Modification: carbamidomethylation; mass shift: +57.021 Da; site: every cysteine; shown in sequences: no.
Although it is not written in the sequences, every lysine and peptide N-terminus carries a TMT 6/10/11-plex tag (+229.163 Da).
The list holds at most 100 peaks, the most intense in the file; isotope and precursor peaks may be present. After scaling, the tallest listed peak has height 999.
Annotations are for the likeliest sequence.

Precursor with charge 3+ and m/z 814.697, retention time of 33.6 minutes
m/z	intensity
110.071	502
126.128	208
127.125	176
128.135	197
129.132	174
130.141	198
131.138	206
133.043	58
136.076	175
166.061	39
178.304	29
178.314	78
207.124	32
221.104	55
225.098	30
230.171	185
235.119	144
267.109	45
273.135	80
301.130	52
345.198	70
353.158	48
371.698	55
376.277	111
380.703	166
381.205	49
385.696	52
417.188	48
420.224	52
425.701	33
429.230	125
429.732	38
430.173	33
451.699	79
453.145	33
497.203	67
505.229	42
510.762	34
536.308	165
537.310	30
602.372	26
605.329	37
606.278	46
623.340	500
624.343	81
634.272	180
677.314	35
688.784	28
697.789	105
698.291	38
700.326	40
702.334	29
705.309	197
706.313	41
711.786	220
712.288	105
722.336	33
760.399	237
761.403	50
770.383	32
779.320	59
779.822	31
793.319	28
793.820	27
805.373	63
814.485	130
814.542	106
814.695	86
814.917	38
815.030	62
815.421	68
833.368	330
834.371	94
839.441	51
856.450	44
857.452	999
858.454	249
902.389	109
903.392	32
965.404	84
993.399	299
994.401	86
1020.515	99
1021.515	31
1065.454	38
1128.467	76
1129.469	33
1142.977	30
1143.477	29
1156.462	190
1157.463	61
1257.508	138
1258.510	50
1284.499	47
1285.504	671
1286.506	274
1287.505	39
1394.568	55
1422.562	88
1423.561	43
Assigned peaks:
y5 857.452
b8 1285.504
immonium H 110.071
y3 623.340
b5 833.368
b6 993.399
b8 iso1 1286.506
y5 iso1 858.454
y4 760.399
b9^2 711.786
tag reporter 126.128
tag reporter 131.138
tag reporter 130.141
tag reporter 128.135
b4 705.309
b7 1156.462
intact tag 230.171
b3 634.272
tag reporter 127.125
immonium Y 136.076
tag reporter 129.132
y4^2 380.703
y2 536.308
int(PH) 235.119
a8 1257.508
y5^2 429.230
y1 376.277
b9^2 iso1 712.288
y6 1020.515
b5 iso1 834.371
b9 1422.562
b6 iso1 994.401
prec^3 814.695
a6 965.404
y3 iso1 624.343
int(HY-CO) 273.135
a7 1128.467
b1 345.198
a5 805.373
prec^3 iso1 815.030
b7 iso1 1157.463
immonium C(cam) 133.043
y4-H2O^2 371.698
a9 1394.568
int(HY) 301.130
y5-H2O^2 420.224
y5-H2O 839.441
y4 iso1 761.403
a8 iso1 1258.510
y4^2 iso1 381.205
a3 606.278
int(EH) 267.109
b9 iso1 1423.561
b2 505.229
b4 iso1 706.313
b8 iso2 1287.505
y5^2 iso1 429.732
y3-H2O 605.329
a4 677.314
y6^2 510.762
int(YEH) 430.173
int(CYE) 453.145
a7 iso1 1129.469
int(PH-CO) 207.124
y6 iso1 1021.515
int(HS) 225.098
y2 iso1 537.310
b10^2 793.319
b10^2 iso1 793.820
Peptide call: DCEAQCYEHYPHSCK
Match probability: 0.99
Modified residues: only the fixed ones
Elemental formula: C97[13C]8H154N26[15N]2O33S3
Calculated mass: 2441.0604 Da
Explained intensity: 85%
Backbone bonds with an ion: 14 of 14
Precursor neutral mass: 2441.069 Da
Order not shown by the fragments: none

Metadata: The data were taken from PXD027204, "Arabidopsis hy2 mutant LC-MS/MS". The sample material stems from Arabidopsis thaliana. The study asks how the phytochromobilin synthase gene HY2 takes part in the salt stress response of Arabidopsis. Seedlings of wild type (Col-4) and the hy2 mutant were treated with 200 mM NaCl or water (mock) for 5 h. Proteins were compared by TMT6-labelled quantitative proteomics with peptide pre-fractionation. Recorded for this sample: strain: Col-4; material: seedlings; genotype: wild type; medium: half-strength Murashige and Skoog, 1% sucrose, agar; fraction: 5. The digesting enzyme was trypsin. These are HCD spectra acquired on Orbitrap Fusion Lumos.